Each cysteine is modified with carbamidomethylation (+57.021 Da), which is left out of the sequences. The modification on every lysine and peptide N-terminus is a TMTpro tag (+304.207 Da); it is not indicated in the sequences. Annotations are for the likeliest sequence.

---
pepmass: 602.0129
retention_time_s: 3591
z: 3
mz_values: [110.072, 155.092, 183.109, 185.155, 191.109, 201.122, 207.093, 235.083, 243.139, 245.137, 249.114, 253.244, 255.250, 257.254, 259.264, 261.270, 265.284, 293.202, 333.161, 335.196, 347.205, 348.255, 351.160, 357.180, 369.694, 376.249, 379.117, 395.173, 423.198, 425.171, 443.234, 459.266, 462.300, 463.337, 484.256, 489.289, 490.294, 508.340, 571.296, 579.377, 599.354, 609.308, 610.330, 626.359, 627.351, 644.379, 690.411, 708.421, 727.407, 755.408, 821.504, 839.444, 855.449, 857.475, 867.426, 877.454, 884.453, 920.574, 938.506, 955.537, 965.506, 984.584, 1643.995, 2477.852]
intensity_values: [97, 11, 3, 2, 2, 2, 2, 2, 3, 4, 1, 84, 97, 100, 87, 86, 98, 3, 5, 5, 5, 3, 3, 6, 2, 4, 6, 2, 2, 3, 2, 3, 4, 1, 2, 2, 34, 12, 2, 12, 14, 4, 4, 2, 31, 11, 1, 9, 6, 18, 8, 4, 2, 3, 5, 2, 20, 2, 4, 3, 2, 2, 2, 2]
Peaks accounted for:
| m/z | ion |
|---|---|
| 508.340 | y2 +GK |
| 579.377 | y3 +A |
| 708.421 | y4 +E |
| 821.504 | y5 +L |
| 920.574 | y6 +V |
| 376.249 | b1 +A |
| 490.294 | b2 +N |
| 627.351 | b3 +H |
| 755.408 | b4 +Q |
| 884.453 | b5 +E |
| 690.411 | y4-H2O |
| 610.330 | b3-NH3 |
| 369.694 | b4-NH3²⁺ |
| 867.426 | b5-NH3 |
| 965.506 | b6-H2O |
| 348.255 | a1 |
| 462.300 | a2 |
| 599.354 | a3 |
| 110.072 | H immonium |
ID: ANHQEVLEAGK
Posterior probability: 0.99
Alternatives: nothing close
Chemical formula: C66[13C]14H132N18[15N]4O24; Monoisotopic mass: 1803.0136 Da; Precursor mass error: +1.8 ppm; Share of listed intensity explained: 29%; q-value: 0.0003

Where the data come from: The sample was obtained from Cricetulus griseus. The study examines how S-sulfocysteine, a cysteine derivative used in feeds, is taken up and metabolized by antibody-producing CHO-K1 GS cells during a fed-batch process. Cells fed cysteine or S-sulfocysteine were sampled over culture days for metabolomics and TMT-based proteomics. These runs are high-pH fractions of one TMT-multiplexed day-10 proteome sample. enzyme=trypsin. Measured on timsTOF Pro.